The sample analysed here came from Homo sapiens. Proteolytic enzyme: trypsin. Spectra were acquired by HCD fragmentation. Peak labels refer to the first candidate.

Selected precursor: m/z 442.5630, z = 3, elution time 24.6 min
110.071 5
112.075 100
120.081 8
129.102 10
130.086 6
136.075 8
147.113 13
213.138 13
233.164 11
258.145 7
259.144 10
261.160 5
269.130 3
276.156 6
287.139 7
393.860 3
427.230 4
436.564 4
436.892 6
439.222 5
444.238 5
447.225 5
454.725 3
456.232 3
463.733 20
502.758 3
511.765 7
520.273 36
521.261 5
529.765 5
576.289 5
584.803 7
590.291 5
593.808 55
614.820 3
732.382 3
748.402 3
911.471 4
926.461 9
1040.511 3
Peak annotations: 110.071 immonium H, 112.075 a1, 120.081 immonium F, 129.102 y1-H2O, 130.086 y1-NH3, 136.075 immonium Y, 147.113 y1, 233.164 internal-FL-CO, 258.145 y2-H2O, 259.144 a2, 261.160 internal-FL, 269.130 b2-H2O, 276.156 y2, 287.139 b2, 436.564 p-H2O^3, 436.892 p-NH3^3, 439.222 y3, 444.238 b7^2, 454.725 y7-H2O^2, 463.733 y7^2, 511.765 y8-NH3^2, 520.273 y8^2, 576.289 b5-H2O, 584.803 y9-H2O^2, 590.291 b9^2, 593.808 y9^2, 732.382 y5, 926.461 y7
Top hit: [+42.0106]-PFLGHRHYEK (confident)
Mass error: -0.4 ppm | Bond coverage: 7 of 9 | Organism: Homo sapiens